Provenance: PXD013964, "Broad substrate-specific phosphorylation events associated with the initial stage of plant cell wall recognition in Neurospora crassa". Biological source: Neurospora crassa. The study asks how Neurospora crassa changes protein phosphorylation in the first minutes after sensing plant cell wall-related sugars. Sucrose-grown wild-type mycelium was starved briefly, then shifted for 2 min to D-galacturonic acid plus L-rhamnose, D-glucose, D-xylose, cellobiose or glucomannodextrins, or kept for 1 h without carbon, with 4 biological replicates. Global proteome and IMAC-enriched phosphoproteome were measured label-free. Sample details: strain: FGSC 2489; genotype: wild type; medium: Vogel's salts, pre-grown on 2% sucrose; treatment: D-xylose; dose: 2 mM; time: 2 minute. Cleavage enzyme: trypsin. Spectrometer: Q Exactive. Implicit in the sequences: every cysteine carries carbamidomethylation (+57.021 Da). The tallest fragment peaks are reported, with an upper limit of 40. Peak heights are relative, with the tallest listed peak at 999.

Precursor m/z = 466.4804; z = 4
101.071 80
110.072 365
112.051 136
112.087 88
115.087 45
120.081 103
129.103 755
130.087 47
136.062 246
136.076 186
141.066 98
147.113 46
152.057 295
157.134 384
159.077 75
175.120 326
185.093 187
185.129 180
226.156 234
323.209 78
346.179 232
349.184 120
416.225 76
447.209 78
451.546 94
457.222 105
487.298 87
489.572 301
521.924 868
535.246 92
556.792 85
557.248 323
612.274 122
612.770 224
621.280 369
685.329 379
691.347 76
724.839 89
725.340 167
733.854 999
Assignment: IADPPKQGYSDRGESSR (confident, 99%)
Modifications: none | Molecular formula: C77H123N25O29 | Error: +0.3 ppm | Intensity explained: 68% | Bond coverage: 11 of 16 | Protein match: Translation initiation factor 4B (NCU00457, Q7RXY7) | Protein positions: 154-170 | Neutral mass: 1861.892 Da | Order not shown by the fragments: I1-A2, G8-Y9, S10-D11, G13-E14
Ion assignments: y13++ (733.85), y14+++ (521.92), a2 (157.13), y12++ (685.33), y11++ (621.28), y1 (175.12), y10++ (557.25), y13+++ (489.57), internal PK (226.16), y6++ (346.18), y11-NH3++ (612.77), imm. Y (136.08), b2 (185.13), y13-NH3++ (725.34), y11-H2O++ (612.27), y3 (349.18), y12+++ (457.22), y5 (535.25), imm. R-NH3 (112.09), imm. Q (101.07), internal PPK (323.21), y8++ (447.21), y6 (691.35)